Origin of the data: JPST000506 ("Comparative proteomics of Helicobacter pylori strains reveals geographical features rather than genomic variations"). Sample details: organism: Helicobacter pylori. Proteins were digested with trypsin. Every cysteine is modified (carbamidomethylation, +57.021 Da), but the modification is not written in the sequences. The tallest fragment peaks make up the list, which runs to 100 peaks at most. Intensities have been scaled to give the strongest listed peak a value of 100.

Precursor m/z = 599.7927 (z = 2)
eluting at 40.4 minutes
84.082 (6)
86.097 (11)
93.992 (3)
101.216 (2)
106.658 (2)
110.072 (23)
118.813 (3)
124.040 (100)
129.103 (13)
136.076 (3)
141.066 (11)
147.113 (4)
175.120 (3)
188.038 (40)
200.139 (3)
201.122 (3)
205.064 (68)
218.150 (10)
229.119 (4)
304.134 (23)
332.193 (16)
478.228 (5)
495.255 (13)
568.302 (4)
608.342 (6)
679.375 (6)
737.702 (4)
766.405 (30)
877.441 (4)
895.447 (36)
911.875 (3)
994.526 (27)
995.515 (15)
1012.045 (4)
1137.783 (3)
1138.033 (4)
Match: GM(ox)VESALYNAK
ID confidence: high
Other contenders: -
Elemental formula: C51H83N13O18S | Calculated monoisotopic mass: 1197.5700 Da | Precursor error: +0.7 ppm | Bonds covered: 9 of 10 | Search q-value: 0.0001 | Source protein: 4-hydroxy-3-methylbut-2-en-1-yl diphosphate synthase (flavodoxin) (ispG, O25342) | Residues: 150-160 | Taxon: Helicobacter pylori | Precursor neutral mass: 1197.571 Da
Fragment assignments:
- b2, 205.064
- y8, 895.447
- y7, 766.405
- y9, 994.526
- b3, 304.134
- y3, 332.193
- y4, 495.255
- y1-18, 129.103
- immonium L/I, 86.097
- b2-64, 141.066
- y2, 218.150
- y6, 679.375
- y5, 608.342
- immonium K-17, 84.082
- y4-17, 478.228
- y8-18, 877.441
- y1, 147.113
- internal-VE, 229.119
- immonium Y, 136.076
- y2-18, 200.139
- y2-17, 201.122